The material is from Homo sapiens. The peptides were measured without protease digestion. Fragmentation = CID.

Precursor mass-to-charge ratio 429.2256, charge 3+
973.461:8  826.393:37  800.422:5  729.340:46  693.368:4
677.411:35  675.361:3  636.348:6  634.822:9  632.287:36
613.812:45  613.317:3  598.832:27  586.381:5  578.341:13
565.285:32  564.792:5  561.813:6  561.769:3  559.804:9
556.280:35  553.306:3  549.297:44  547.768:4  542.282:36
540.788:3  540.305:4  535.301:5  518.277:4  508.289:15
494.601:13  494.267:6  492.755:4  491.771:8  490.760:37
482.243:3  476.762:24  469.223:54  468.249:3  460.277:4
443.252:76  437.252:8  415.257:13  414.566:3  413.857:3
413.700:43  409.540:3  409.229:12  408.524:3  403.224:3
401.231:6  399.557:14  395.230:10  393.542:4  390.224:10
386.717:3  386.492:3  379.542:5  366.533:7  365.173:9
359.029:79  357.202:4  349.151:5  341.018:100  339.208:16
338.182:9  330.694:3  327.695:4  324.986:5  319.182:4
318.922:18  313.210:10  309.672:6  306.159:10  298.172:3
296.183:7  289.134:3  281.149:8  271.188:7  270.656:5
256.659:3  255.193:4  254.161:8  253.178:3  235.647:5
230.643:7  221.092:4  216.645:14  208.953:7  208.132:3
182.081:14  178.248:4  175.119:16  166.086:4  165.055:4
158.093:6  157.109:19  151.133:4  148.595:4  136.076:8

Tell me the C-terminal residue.
Arginine [R].

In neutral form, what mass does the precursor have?
1284.655 Da, where the mass equals 3 times (m/z − 1.00728).

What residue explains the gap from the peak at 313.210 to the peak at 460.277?
A residue mass of 147.068, that of phenylalanine (F), matches the observed gap of 147.067.

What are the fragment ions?
* 175.119 = y1 +R
* 306.159 = y2 +M
* 469.223 = y3 +Y
* 632.287 = y4 +Y
* 729.340 = y5 +P
* 365.173 = y5²⁺
* 826.393 = y6 +P
* 413.700 = y6²⁺
* 973.461 = y7 +F
* 565.285 = y8²⁺ +R
* 313.210 = b2 +RR
* 157.109 = b2²⁺
* 460.277 = b3 +F
* 230.643 = b3²⁺
* 327.695 = b5²⁺ +PP
* 409.229 = b6²⁺ +Y
* 490.760 = b7²⁺ +Y
* 556.280 = b8²⁺ +M
* 158.093 = y1-NH3
* 289.134 = y2-NH3
* 296.183 = b2-NH3
* 148.595 = b2-NH3²⁺
* 443.252 = b3-NH3
* 540.305 = b4-NH3
* 270.656 = b4-NH3²⁺
* 319.182 = b5-NH3²⁺
* 800.422 = b6-NH3
* 482.243 = b7-NH3²⁺
* 547.768 = b8-NH3²⁺
* 401.231 = RFP internal
* 136.076 = imm(Y)

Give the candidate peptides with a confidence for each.
RRFPPYYMR
Confidence: 99%
Alternative assignments: -

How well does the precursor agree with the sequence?
The computed m/z is 429.2256; the error is therefore 0.0 ppm.